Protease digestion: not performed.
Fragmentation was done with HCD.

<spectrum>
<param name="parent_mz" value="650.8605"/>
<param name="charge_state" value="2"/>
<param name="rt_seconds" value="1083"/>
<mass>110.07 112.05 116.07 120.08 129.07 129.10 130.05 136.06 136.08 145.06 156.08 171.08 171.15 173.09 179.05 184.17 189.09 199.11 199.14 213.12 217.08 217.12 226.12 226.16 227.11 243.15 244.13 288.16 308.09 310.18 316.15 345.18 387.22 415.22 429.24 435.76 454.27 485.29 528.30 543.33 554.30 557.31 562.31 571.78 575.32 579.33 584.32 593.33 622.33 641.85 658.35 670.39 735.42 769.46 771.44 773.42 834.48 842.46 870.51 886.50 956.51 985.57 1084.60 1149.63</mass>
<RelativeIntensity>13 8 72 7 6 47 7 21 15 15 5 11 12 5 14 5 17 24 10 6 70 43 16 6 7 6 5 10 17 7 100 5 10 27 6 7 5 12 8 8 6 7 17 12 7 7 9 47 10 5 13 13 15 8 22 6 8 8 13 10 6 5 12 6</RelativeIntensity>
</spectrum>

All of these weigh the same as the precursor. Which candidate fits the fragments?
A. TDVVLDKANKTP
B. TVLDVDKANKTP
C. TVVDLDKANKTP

A

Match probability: 99%
Fragment assignments: y1 116.07, y2 217.12, y7 773.42, y8 886.50, y9 985.57, b2 217.08, b3 316.15, b4 415.22, b5 528.30, b8 842.46, b9 956.51, b10 1084.60, b11(2+) 593.33, y2-18 199.11, b11-18(2+) 584.32, a2 189.09, a3 288.16, a4 387.22, p-18(2+) 641.85, internal VV-28 171.15, internal VV 199.14, internal NK 243.15, internal DK 244.13